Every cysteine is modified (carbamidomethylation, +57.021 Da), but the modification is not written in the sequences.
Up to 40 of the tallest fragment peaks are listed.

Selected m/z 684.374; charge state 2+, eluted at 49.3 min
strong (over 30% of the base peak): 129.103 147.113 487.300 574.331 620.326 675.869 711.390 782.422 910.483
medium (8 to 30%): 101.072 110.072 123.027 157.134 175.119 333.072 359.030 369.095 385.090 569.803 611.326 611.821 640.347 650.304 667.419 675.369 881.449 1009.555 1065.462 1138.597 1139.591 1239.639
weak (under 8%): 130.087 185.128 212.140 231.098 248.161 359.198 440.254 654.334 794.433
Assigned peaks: 147.113 y1, 487.300 y4, 574.331 y5, 711.390 y6, 782.422 y7, 910.483 y8, 1009.555 y9, 1138.597 y10, 569.803 y10(2+), 1239.639 y11, 620.326 y11(2+), 881.449 b8, 611.326 b11(2+), 129.103 y1-18, 130.087 y1-17, 212.140 b2-18, 440.254 b4-18, 675.369 precursor-18(2+), 231.098 int TE, 101.072 Q immonium, 110.072 H immonium, 1139.591 y10 M+1
Candidate peptides:
1. KTEVQAHSPSRK: 99%
PTMs: none | Calculated mass: 1366.7317 Da | Intensity explained: 67% | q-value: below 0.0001 | Order not fixed by the main ion series: P9-R11

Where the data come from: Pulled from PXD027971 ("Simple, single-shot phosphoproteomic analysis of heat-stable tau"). Organisms in this study: Macaca mulatta and Rattus norvegicus. Recorded for this sample: material: dorsolateral prefrontal cortex; time: 19.5 years of age; age group: aged, low tau phosphorylation; extract: heat-stable fraction, total lysate (unenriched). The peptides come from proteins digested with trypsin. MS instrument: Q Exactive.